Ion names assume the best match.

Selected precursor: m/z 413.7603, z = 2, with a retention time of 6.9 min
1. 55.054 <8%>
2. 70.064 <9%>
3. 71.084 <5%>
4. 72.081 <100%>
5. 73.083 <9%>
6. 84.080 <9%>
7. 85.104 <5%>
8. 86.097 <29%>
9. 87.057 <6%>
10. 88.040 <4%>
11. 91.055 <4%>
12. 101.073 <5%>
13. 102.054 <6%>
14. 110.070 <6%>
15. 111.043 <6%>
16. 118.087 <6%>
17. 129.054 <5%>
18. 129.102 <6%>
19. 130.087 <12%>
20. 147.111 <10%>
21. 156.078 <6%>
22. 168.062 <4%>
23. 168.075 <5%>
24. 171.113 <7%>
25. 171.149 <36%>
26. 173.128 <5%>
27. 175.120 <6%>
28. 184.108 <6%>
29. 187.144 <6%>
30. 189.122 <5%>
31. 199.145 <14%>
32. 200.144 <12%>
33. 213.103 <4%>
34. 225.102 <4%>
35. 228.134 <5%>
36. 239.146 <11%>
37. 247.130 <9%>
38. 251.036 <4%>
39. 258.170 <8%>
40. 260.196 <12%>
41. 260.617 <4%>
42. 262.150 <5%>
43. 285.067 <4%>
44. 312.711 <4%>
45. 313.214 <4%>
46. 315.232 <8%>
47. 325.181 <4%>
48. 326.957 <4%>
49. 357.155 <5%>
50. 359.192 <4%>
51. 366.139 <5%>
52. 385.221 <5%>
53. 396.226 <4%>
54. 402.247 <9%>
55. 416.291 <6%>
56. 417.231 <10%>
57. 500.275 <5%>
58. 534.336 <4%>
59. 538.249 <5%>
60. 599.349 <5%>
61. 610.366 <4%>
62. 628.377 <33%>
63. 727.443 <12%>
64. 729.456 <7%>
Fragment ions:
ion	m/z
y1 +K	147.111
y5	628.377
y6 +V	727.443
b2 +VV	199.145
y1-H2O	129.102
y1-NH3	130.087
y5-H2O	610.366
b5-NH3	534.336
a2	171.149
immonium P	70.064
immonium V	72.081
immonium K-NH3	84.080
immonium E	102.054
immonium V isotope	73.083
Best candidate: VVVRPEK - moderate
Neutral mass: 825.506 Da

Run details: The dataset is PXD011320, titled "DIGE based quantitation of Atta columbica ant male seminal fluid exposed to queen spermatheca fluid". Acetone-precipitated proteins separated by Cy-dye 2D DIGE; differential spots excised from silver-stained gels, in-gel trypsin digested, analysed on an Agilent 6550 Q-TOF with HPLC-Chip C18, 20 min gradient. Digested with trypsin. Measured on 6550 iFunnel Q-TOF LC/MS.